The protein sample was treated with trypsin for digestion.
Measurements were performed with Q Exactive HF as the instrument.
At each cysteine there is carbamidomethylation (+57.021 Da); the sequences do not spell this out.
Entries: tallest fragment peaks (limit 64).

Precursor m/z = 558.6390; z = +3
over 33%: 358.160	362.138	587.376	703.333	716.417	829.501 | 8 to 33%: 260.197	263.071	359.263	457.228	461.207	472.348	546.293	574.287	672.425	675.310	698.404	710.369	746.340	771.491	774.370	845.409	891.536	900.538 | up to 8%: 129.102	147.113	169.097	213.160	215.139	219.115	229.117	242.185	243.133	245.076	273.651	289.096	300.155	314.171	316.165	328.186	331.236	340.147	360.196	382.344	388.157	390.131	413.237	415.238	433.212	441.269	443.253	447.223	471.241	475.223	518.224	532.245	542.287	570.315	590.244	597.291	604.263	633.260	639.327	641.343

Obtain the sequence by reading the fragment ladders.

The precursor at m/z 558.6390 with charge 3+ has a neutral mass of 1672.895 Da.

y series from the C-terminal end, starting value H2O + H+ (19.018):
y1 147.113: +128.095 = K
y2 260.197: +113.084 = L/I
y3 359.263: +99.066 = V
y4 472.348: +113.085 = L/I
y5 587.376: +115.028 = D
y6 716.417: +129.041 = E
y7 829.501: +113.084 = L/I
y8 900.538: +71.037 = A
Subtract the last y ion from the whole peptide (MH+): 773.36 = a gap that this step does not resolve

Series: b; read from: N-terminus; start: a proton (1.007):
b ion 362.138: +361.131 = a gap that this step does not resolve
b ion 461.207: +99.069 = V
b ion 574.287: +113.080 = L/I
b ion 703.333: +129.046 = E
b ion 774.370: +71.037 = A
b ion 845.409: +71.039 = A

The steps fix <gap 361.131>VLEAALEDLVLK, where a mass stands for residues that they leave open. Any L could be I.

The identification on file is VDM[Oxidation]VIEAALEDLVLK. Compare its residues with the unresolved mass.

VDM[Oxidation] weighs 361.131, for the gap of 361.131.
The peptide's calculated mass is 1672.896 Da.

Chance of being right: 99%
Peak labels: 129.102: y1-H2O, 147.113: y1, 213.160: int(VI), 215.139: int(IE-CO), 229.117: int(DL), 242.185: y2-H2O, 243.133: int(IE), 245.076: int(ED), 260.197: y2, 263.071: int(DM[Oxidation]), 314.171: int(IEA), 328.186: int(DLV), 340.147: int(LED-H2O), 358.160: int(LED), 359.263: y3, 360.196: int(M[Oxidation]VI), 362.138: b3, 413.237: int(VIEA), 433.212: a4, 441.269: int(DLVL), 457.228: int(EDLV), 461.207: b4, 471.241: int(LEDL), 472.348: y4, 475.223: int(DM[Oxidation]VI), 546.293: a5, 574.287: b5, 587.376: y5, 698.404: y6-H2O, 703.333: b6, 710.369: b7-CH4SO, 716.417: y6, 774.370: b7, 829.501: y7, 845.409: b8, 900.538: y8